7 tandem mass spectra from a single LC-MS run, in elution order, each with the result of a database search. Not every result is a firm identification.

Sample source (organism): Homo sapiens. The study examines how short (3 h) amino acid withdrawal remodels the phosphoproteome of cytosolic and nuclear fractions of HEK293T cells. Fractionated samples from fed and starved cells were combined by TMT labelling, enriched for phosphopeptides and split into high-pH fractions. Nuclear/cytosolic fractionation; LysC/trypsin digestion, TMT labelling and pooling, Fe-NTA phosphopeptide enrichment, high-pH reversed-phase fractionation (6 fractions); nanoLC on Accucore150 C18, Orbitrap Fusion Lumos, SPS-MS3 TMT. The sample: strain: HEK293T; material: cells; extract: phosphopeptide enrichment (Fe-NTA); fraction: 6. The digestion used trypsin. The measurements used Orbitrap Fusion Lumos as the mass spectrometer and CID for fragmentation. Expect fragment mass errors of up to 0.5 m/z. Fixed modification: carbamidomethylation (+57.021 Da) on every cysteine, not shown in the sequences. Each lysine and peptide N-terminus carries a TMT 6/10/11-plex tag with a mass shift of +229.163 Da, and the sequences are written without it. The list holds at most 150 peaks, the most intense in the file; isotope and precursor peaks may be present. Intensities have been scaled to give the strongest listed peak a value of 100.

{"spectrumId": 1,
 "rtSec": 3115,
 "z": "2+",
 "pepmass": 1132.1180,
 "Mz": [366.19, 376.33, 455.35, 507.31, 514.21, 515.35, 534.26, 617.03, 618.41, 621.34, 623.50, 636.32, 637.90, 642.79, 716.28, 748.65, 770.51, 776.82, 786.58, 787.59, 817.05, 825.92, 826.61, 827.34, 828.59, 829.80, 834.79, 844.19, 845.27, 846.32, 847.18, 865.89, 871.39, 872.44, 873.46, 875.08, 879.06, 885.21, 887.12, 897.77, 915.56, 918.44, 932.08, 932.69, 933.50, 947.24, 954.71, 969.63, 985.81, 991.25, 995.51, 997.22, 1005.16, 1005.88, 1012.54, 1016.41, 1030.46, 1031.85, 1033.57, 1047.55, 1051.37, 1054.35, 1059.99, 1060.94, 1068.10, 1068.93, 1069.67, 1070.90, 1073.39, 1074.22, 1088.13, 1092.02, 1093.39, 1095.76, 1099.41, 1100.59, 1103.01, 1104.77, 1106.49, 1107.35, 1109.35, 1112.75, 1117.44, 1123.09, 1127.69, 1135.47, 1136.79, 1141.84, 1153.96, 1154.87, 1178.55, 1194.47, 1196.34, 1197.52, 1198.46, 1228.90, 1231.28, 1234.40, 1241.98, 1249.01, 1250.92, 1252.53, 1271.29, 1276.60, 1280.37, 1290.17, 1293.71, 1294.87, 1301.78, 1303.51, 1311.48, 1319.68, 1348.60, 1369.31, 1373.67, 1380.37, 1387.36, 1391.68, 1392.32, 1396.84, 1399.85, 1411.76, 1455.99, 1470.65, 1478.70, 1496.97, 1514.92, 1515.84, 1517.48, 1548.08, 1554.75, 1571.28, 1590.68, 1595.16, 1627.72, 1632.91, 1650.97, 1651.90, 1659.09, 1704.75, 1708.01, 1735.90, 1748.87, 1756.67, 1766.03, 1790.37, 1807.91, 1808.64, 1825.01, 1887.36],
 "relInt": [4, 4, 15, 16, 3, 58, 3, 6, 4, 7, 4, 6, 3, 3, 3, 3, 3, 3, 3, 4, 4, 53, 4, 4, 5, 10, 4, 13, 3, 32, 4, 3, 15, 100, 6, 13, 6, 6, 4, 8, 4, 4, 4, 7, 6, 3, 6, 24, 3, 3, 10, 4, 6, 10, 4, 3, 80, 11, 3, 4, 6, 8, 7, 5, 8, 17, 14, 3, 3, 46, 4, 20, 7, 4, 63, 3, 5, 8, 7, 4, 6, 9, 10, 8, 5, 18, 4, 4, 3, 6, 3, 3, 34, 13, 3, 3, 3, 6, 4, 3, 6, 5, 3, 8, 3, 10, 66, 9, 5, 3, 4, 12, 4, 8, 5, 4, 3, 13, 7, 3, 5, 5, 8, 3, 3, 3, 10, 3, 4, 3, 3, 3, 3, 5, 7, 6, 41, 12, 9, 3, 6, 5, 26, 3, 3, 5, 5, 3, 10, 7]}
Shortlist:
1) AVDKPPS[Phospho]PSPIEMK, 90%
2) AVDKPPSPS[Phospho]PIEMK, 10%
The doubt is over which residue is modified.
Mods: phosphorylation on S7
Precursor mass error: -3.9 ppm
Backbone bonds with an ion: 9 of 13
From protein: BCL11 transcription factor A (BCL11A, Q9H165)
Residues: 80-93
Protein's organism: Homo sapiens
Order taken from the database: A1-D3, P6-S7, P8-S9
Matched peaks under the best match:
376.33	y1
507.31	y2
515.35	b3
636.32	y3
825.92	y11-H3PO4 2+
846.32	y5
847.18	y5 iso1
872.44	b4
873.46	b4 iso1
875.08	y11 2+
915.56	y6-H2O
969.63	b5
1012.54	y7-H2O
1030.46	y7
1099.41	y8-H3PO4
1100.59	y8-H3PO4 iso1
1123.09	parent-H2O 2+
1135.47	b7-H3PO4
1276.60	y9-H2O
1293.71	y10-H3PO4
1294.87	y10-H3PO4 iso1
1319.68	b9-H3PO4
1373.67	y10-H2O
1391.68	y10
1514.92	b10
1515.84	b10 iso1
1627.72	b11
1650.97	y11-H3PO4
1651.90	y11-H3PO4 iso1
1659.09	b12-H3PO4
1748.87	y11
1766.03	y12-H3PO4

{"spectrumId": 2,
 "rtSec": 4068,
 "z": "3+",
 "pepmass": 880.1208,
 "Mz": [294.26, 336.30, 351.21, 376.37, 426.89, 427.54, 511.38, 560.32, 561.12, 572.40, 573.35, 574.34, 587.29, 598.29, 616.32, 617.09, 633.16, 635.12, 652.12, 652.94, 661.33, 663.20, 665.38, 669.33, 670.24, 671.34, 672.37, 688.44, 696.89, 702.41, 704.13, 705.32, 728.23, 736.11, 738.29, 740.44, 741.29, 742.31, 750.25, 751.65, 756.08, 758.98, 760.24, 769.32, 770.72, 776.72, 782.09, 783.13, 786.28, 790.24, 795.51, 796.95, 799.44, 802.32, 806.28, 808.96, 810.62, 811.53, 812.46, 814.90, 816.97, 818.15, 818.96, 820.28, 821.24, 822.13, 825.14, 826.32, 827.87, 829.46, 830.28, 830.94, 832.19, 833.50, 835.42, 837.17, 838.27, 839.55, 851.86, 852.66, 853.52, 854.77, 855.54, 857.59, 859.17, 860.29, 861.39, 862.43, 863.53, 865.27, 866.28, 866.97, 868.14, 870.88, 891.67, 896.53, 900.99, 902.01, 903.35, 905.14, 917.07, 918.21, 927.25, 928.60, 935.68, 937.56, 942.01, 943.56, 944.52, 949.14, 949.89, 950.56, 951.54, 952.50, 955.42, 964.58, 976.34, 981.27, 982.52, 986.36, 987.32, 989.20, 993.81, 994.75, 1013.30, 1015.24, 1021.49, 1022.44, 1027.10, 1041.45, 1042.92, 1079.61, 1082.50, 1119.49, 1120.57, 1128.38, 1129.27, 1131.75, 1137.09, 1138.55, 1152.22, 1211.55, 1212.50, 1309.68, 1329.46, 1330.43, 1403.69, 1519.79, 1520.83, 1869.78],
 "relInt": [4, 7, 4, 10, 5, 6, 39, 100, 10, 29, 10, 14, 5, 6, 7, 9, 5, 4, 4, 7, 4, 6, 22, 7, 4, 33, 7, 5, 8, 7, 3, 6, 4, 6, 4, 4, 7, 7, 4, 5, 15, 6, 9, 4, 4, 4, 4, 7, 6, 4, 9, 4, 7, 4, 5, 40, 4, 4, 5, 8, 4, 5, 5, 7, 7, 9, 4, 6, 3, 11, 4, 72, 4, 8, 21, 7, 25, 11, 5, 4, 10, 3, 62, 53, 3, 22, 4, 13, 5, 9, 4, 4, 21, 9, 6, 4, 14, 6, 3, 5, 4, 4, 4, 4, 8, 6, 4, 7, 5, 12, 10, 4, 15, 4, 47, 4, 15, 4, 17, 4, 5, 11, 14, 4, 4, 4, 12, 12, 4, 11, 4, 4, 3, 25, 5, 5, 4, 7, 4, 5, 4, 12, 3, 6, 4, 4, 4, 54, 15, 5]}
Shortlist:
1) TAPVASTPSST[Phospho]PIPALS[Phospho]PPTK, 80%
2) TAPVASTPSS[Phospho]TPIPALS[Phospho]PPTK, 15%
The doubt is over which residue is modified.
From protein: Pogo transposable element with ZNF domain (POGZ, Q7Z3K3)
Residues: 429-449
Protein's organism: Homo sapiens
Matched peaks under the best match:
376.37	y1
511.38	y8-H3PO4 2+
560.32	y8 2+
574.34	y3
598.29	b4
617.09	y9 2+
665.38	y10 2+
669.33	b5
670.24	b5 iso1
671.34	y4
672.37	y4 iso1
740.44	y5-H3PO4
756.08	y11 2+
760.24	b13 2+ or b14-H3PO4 2+
795.51	b15-H3PO4 2+
799.44	y12 2+
808.96	b14 2+
829.46	a7
835.42	b15-H2O 2+
838.27	y5
839.55	b7-H2O
853.52	y6-H3PO4
857.59	b7
900.99	b16 2+
935.68	b17-H3PO4 2+
942.01	y15 2+
951.54	y6
952.50	y6 iso1
1041.45	b9
1119.49	y8
1120.57	y8 iso1
1211.55	b11-H3PO4
1212.50	b11-H3PO4 iso1
1309.68	b11
1519.79	b13
1520.83	b13 iso1

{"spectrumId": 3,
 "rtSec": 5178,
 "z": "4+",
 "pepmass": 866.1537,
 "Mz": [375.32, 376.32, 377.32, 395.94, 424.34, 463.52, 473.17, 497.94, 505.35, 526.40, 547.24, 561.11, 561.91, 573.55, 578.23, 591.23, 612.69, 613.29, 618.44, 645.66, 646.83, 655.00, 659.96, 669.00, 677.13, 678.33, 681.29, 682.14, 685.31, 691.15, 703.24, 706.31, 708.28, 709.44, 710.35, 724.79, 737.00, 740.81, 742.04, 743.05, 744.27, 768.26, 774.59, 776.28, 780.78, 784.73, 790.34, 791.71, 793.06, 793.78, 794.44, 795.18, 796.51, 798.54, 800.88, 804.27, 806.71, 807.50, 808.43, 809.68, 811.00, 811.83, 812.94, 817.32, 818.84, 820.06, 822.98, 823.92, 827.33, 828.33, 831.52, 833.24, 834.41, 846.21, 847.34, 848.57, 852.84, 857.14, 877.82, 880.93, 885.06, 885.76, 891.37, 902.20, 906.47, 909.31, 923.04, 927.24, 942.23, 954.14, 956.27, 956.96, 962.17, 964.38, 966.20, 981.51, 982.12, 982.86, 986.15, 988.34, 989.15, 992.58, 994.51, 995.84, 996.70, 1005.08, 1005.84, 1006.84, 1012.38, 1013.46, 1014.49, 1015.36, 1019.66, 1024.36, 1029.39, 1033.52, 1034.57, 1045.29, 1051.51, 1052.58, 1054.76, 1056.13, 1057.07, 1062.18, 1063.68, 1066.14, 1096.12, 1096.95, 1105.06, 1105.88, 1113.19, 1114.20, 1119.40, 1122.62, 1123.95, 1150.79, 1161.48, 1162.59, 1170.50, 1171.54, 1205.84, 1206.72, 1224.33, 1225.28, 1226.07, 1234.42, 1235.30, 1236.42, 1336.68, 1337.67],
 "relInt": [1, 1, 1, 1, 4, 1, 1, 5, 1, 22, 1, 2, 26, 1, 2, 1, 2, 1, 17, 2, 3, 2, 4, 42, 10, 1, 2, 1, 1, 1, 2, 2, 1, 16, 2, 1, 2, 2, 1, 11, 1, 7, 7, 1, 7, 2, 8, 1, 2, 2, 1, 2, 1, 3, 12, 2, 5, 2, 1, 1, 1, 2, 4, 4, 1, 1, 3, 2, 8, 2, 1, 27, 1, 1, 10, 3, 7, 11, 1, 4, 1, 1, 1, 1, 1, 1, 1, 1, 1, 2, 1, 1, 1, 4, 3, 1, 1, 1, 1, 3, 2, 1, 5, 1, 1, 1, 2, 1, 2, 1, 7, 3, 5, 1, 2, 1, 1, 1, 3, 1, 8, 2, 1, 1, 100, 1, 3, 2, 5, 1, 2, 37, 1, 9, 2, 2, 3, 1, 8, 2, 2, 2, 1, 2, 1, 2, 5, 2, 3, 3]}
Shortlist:
1) YNAVLGFGALTPTS[Phospho]PQSSHPDS[Phospho]PENEK, 85%
2) another sequence or form, 15%
Mods: phosphorylation on S14 and phosphorylation on S22
Precursor mass error: -4.0 ppm
Backbone bonds with an ion: 8 of 26
From protein: PHD finger protein 21A (PHF21A, Q96BD5)
Residues: 434-460
Protein's organism: Homo sapiens
Order taken from the database: Y1-L5, P12-S14, P15-K27
Matched peaks:
526.40	b8 2+
561.91	b9 2+
618.44	b10 2+
669.00	b11 2+
677.13	b4 or y15 3+
709.44	y16 3+
743.05	y17 3+
790.34	b5
827.33	y5-H2O
847.34	b6
880.93	y13 2+
994.51	b7
1014.49	y16-H3PO4 2+
1051.51	b8
1052.58	b8 iso1
1063.68	y16 2+
1114.20	y17 2+
1122.62	b9
1170.50	y18 2+

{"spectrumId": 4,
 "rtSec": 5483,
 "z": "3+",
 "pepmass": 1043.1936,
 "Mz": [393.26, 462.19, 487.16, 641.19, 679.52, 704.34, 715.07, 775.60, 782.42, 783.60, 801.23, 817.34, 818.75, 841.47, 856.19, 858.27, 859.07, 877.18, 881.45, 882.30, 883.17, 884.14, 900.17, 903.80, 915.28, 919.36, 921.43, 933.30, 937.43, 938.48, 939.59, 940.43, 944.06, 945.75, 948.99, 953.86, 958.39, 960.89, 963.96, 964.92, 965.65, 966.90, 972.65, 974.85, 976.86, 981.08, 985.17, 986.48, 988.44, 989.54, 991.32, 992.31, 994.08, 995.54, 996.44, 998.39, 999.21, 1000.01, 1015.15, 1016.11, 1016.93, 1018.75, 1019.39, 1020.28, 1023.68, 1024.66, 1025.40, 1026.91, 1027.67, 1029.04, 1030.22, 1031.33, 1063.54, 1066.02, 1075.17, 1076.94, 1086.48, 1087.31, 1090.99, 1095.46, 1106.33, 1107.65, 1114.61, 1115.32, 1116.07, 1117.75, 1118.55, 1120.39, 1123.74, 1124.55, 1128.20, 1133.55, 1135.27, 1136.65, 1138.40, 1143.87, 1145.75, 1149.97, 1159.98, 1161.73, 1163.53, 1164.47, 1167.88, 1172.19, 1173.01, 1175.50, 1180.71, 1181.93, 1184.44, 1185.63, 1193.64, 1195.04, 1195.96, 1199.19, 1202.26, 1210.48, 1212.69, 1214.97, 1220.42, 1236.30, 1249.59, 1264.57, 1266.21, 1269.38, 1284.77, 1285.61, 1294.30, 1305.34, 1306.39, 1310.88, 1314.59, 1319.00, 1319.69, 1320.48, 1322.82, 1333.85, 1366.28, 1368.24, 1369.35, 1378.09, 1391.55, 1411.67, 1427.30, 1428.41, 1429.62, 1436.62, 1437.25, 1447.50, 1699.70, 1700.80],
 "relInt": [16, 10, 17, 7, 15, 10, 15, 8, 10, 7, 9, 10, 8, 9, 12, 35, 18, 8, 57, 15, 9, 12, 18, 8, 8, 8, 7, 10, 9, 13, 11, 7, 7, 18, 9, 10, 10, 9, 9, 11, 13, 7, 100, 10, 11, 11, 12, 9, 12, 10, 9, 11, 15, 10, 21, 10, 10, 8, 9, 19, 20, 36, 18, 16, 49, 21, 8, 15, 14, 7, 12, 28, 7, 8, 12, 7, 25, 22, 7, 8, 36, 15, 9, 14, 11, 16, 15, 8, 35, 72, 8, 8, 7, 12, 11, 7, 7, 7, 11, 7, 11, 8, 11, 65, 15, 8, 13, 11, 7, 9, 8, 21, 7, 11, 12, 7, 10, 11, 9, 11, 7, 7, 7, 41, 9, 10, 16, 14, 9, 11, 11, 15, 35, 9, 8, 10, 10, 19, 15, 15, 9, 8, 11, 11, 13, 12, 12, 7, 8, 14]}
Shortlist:
1) YPALTKPENQDIDWT[Phospho]LLEGETR, 99%
Mods: phosphorylation on T15
Precursor mass error: -2.9 ppm
Backbone bonds with an ion: 11 of 21
From protein: Plastin-3 (PLS3, P13797)
Residues: 377-398
Protein's organism: Homo sapiens
Order taken from the database: A3-T5, K6-Q10, W14-T15, G19-R22
Matched peaks:
393.26	b1
462.19	y4
704.34	y6
775.60	b5
801.23	b10 2+
817.34	y7
858.27	b11 2+
915.28	b12 2+
972.65	b13 2+
998.39	y8 or y16 2+
1086.48	y9-H3PO4
1087.31	y9-H3PO4 iso1
1128.20	y17-H3PO4 2+
1184.44	y9
1212.69	b16 2+ or b7-NH3
1220.42	b17-H3PO4 2+
1269.38	b17 2+
1319.69	y20 2+
1333.85	b18 2+
1368.24	y21 2+
1428.41	b21-H3PO4 2+

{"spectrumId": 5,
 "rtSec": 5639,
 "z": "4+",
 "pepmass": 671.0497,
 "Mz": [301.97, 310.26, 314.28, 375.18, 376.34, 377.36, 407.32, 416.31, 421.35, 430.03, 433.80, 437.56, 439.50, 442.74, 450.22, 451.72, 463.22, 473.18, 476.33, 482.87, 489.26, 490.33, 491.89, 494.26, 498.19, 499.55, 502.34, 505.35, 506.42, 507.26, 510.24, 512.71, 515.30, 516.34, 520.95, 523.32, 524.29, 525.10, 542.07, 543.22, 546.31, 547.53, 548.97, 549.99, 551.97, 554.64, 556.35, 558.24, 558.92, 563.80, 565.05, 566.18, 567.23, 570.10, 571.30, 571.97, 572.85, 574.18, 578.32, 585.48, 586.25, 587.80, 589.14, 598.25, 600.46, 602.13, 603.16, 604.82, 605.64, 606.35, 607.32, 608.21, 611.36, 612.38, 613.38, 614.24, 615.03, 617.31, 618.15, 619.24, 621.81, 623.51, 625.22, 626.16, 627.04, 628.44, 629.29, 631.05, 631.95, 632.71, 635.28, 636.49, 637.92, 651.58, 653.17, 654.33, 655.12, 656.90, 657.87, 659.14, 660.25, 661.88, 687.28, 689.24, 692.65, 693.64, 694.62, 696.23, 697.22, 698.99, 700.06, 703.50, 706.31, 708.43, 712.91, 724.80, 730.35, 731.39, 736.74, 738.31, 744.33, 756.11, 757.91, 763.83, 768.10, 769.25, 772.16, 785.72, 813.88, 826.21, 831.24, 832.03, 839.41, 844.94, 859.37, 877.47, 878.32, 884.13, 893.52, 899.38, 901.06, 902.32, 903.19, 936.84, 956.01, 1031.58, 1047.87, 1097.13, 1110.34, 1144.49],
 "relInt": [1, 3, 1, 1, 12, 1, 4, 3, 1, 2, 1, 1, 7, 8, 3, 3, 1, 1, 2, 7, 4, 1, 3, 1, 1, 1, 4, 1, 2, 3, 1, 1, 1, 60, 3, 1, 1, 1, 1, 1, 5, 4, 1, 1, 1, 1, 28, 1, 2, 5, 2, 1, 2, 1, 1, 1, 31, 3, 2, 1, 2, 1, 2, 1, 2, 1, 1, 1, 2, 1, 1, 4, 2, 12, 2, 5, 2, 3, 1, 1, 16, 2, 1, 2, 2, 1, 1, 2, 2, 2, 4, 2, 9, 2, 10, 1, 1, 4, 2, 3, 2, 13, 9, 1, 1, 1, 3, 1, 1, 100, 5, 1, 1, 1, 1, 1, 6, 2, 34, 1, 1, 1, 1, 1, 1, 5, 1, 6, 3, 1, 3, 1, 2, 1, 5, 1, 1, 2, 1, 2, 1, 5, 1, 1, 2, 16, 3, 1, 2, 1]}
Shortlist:
1) FDS[Phospho]NEEDS[Phospho]ASVFSPSFGLK, 80%
2) FDS[Phospho]NEEDSAS[Phospho]VFSPSFGLK, 5%
The doubt is over which residue is modified.
From protein: DNA topoisomerase 2-beta (TOP2B, Q02880)
Residues: 1464-1482
Protein's organism: Homo sapiens
Matched peaks under the best match:
376.34	y1
377.36	y1 iso1
489.26	y2
490.33	y2 iso1
516.34	b6 2+
546.31	y3
556.35	y8 2+
659.14	b3
687.28	b10-H3PO4 2+
736.74	b10 2+ or b11-H3PO4 2+
1031.58	b6

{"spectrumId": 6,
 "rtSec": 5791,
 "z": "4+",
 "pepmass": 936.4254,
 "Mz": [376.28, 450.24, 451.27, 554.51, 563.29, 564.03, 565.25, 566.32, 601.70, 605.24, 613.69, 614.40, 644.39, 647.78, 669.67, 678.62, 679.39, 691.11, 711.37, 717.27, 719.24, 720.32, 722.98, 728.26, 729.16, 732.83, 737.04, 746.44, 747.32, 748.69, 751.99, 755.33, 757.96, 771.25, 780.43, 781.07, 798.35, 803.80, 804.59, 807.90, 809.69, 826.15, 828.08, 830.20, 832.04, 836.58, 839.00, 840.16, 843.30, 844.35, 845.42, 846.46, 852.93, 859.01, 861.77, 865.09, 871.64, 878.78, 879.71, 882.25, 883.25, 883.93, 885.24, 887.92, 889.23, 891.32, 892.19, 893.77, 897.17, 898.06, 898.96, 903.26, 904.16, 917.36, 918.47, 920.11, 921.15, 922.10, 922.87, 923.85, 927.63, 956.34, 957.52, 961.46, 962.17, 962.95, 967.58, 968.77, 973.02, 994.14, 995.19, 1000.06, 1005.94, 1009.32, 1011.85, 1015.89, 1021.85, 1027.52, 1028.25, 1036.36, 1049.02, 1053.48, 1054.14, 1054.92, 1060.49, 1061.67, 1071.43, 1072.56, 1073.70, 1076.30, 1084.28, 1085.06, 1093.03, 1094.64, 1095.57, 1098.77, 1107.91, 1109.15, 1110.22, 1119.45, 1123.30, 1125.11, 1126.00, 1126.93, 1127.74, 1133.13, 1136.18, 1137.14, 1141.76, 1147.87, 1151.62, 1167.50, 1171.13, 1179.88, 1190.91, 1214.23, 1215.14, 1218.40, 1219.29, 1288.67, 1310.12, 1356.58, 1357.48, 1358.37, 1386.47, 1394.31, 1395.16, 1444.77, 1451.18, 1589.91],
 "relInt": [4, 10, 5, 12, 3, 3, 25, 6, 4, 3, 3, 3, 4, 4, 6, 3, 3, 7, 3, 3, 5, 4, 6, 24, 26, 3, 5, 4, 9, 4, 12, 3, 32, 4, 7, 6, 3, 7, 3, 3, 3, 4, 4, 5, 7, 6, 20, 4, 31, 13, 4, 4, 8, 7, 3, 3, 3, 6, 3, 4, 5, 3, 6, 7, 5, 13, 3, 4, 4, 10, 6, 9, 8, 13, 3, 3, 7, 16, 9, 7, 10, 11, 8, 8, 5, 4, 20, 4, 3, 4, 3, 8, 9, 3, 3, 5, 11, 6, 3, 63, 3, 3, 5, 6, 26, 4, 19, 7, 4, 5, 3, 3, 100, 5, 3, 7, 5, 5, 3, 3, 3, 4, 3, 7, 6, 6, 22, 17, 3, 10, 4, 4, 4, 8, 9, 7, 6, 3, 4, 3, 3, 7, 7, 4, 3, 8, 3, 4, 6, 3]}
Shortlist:
1) SAAEMYGSVTEHPSPSPLLSSS[Phospho]FDLDYDFQR, 45%
2) SAAEMYGSVTEHPSPSPLLSS[Phospho]SFDLDYDFQR, 20%
3) SAAEMYGSVTEHPS[Phospho]PSPLLSSSFDLDYDFQR, 10%
4) SAAEMYGSVTEHPSPS[Phospho]PLLSSSFDLDYDFQR, 10%
5) another sequence or form, 15%
The doubt is over which residue is modified.
From protein: Heterogeneous nuclear ribonucleoproteins C1/C2 (HNRNPC, P07910)
Residues: 100-130
Protein's organism: Homo sapiens
Matched peaks under the best match:
450.24	y3
565.25	y4
566.32	y4 iso1
719.24	b5
728.26	y5
747.32	b12 2+
839.00	b14 2+
843.30	y6
844.35	y6 iso1
922.10	b16-H2O 2+ or y25-H3PO4 3+
956.34	y7
957.52	y7 iso1
1036.36	b18 2+
1071.43	y8
1072.56	y8 iso1
1093.03	b19 2+
1136.18	b20 2+
1179.88	b21 2+
1214.23	b22-H3PO4 2+
1218.40	y9

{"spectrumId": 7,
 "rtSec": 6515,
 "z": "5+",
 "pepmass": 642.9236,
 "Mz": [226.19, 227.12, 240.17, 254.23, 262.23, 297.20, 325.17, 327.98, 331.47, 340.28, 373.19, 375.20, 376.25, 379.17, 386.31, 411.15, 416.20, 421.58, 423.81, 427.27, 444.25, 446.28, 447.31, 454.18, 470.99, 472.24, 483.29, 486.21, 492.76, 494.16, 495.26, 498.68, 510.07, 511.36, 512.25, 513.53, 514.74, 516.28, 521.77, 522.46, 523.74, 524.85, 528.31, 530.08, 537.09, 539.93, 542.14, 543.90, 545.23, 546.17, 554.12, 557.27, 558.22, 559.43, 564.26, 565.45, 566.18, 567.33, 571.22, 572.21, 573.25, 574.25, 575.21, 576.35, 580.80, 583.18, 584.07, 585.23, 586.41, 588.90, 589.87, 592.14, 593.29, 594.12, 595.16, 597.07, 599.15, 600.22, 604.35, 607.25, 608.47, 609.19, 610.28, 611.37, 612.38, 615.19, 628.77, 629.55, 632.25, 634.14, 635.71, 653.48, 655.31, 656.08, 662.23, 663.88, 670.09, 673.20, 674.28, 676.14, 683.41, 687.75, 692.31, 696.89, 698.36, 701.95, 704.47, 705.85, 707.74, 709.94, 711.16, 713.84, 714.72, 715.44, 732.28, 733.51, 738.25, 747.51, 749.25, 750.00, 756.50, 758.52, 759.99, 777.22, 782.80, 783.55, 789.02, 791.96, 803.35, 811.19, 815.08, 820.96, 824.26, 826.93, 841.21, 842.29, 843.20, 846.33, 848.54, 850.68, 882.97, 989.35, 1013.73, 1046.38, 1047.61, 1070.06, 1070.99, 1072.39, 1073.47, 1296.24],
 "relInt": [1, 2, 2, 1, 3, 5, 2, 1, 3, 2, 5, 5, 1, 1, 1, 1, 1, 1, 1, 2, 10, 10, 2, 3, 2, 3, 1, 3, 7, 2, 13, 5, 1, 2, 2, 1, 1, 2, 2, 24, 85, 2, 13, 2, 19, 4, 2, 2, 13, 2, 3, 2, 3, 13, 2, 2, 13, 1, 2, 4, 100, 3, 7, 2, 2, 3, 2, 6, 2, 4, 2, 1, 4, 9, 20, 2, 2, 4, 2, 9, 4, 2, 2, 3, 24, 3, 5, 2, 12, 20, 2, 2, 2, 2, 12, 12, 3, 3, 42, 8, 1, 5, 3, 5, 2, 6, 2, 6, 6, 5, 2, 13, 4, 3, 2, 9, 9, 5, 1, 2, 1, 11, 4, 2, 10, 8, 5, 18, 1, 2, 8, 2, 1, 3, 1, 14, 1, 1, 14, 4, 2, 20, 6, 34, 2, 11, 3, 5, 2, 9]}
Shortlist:
1) TRSPDVISSAS[Phospho]TALSQDIPEIASEALSR, 30%
2) TRSPDVIS[Phospho]SASTALSQDIPEIASEALSR, 25%
3) TRS[Phospho]PDVISSASTALSQDIPEIASEALSR, 15%
4) TRSPDVISS[Phospho]ASTALSQDIPEIASEALSR, 15%
The doubt is over which residue is modified.
From protein: Enhancer of mRNA-decapping protein 4 (EDC4, Q6P2E9)
Residues: 727-754
Protein's organism: Homo sapiens
Matched peaks under the best match:
262.23	y2
375.20	y3
376.25	y3 iso1
446.28	y4
447.31	y4 iso1
537.09	y10 2+
575.21	y5
576.35	y5 iso1
653.48	b4-H2O
662.23	y6
733.51	y7
758.52	y14 2+
791.96	b13 2+
815.08	y15 2+
848.54	b14 2+
850.68	y16 2+
1070.06	b18 2+ or b19-H3PO4 2+